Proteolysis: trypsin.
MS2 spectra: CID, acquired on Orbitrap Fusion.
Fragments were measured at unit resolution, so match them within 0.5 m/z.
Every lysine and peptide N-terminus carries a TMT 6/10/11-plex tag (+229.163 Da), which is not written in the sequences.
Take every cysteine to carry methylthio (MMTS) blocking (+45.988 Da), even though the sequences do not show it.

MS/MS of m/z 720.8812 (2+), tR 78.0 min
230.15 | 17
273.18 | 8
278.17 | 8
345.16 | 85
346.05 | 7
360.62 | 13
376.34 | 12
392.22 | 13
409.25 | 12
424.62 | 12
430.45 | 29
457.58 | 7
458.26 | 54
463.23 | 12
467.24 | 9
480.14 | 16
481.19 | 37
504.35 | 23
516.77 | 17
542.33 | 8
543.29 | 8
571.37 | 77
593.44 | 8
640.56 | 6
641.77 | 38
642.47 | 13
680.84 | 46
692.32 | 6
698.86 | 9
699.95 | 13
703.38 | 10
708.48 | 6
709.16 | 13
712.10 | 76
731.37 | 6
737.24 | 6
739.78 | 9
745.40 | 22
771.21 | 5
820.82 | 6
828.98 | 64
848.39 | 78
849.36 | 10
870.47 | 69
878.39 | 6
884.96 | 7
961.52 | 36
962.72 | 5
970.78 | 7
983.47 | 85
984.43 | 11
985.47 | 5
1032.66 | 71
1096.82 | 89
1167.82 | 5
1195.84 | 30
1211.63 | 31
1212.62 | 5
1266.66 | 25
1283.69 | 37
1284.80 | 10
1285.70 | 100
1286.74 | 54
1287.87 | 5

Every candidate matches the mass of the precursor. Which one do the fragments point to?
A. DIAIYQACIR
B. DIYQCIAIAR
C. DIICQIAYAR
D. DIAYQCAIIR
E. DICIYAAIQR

Answer C: DIICQIAYAR. b and y ions with a match: 6 for A, 10 for B, 14 for C, 7 for D and 5 for E.

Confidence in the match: near certain, 99%
Annotated peaks: 345.16 is b1; 392.22 is y3-NH3; 409.25 is y3; 430.45 is a2; 458.26 is b2; 463.23 is y4-NH3; 480.14 is y4; 571.37 is b3; 593.44 is y5; 692.32 is a4; 703.38 is y6-H2O or b4-NH3; 712.10 is parent-H2O 2+; 848.39 is b5; 849.36 is b5 isotope; 870.47 is y7; 961.52 is b6; 962.72 is b6 isotope; 983.47 is y8; 984.43 is y8 isotope; 1032.66 is b7; 1266.66 is b9